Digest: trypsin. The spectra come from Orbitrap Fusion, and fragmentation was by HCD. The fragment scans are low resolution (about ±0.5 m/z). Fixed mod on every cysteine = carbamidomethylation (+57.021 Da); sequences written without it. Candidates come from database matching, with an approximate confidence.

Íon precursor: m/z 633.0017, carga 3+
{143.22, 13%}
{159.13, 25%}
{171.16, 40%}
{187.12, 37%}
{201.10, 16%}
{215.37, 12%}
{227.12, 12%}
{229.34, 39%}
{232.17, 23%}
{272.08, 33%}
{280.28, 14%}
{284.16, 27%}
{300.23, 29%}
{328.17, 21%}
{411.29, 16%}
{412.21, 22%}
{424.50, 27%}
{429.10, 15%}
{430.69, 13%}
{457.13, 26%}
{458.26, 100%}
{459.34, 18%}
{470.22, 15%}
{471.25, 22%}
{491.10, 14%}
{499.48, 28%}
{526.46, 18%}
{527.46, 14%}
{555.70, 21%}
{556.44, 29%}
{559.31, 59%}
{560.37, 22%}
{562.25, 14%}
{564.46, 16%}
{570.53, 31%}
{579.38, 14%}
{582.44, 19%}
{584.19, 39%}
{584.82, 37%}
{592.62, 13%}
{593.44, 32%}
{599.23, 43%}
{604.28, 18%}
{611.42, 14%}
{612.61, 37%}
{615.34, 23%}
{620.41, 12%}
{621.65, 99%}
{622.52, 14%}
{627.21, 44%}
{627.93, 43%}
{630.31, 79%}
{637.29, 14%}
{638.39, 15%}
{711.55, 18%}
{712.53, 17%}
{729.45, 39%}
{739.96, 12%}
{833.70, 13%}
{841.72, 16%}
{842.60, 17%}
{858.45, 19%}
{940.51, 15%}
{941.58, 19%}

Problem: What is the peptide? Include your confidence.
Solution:
  GLLWLEPMVEVATPEGR: confident

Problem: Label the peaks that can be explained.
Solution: 159.13 imm(W), 171.16 b2, 232.17 y2, 280.28 y5^2+, 284.16 b3, 458.26 y4, 459.34 y4 isotope, 470.22 b4 or y9-18^2+, 559.31 y5, 560.37 y5 isotope, 584.82 b10^2+, 593.44 y11^2+, 627.21 p-18^3+, 630.31 y6, 711.55 b13-18^2+, 729.45 y7, 833.70 b15^2+, 858.45 y8, 940.51 b8

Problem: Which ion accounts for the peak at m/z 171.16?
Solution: It is b2 at m/z 171.16: the first 2 residues (GL), charge 1+.